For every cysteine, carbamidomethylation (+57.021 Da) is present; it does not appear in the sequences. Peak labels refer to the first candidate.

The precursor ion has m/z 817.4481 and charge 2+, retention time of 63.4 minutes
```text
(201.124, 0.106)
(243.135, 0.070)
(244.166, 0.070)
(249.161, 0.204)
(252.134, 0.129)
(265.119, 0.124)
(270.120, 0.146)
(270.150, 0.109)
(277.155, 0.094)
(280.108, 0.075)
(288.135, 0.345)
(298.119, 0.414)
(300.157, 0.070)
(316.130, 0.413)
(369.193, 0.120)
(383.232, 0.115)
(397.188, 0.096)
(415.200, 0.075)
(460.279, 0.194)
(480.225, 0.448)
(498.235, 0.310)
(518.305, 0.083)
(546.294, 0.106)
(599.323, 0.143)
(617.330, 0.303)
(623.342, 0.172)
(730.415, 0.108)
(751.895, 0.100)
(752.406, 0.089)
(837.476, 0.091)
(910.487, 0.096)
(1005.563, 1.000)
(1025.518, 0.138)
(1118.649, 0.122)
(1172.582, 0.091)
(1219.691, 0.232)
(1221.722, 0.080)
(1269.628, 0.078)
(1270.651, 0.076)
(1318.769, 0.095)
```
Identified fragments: 201.124 VT internal, 243.135 IE internal, 249.161 LY-28 internal, 277.155 LY internal, 288.135 a2, 298.119 b2-18, 316.130 b2, 383.232 TLPA internal, 397.188 b3-18, 415.200 b3, 460.279 y4, 498.235 b4-18, 546.294 PATLY internal, 617.330 PATLYA internal, 623.342 y5, 837.476 y7, 1005.563 y9, 1118.649 y10, 1219.691 y11, 1318.769 y12
Possible peptides: {"EWVTLPATLYAIEK": "99%"}
Modifications: none; Theoretical neutral mass: 1632.8763 Da; Precursor error: +3.3 ppm; Matched intensity: 66%; Bonds covered: 7 of 13; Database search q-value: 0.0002; Organism: Galleria mellonella; Order not shown by the fragments: E1-W2, P6-A7, T8-L9, A11-K14

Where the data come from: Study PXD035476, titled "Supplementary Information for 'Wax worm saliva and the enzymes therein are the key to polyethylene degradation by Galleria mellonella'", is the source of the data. Material from Galleria mellonella was analysed. The sample: material: saliva; time: larva; medium: beeswax. The digestion used trypsin. Run on Q Exactive HF.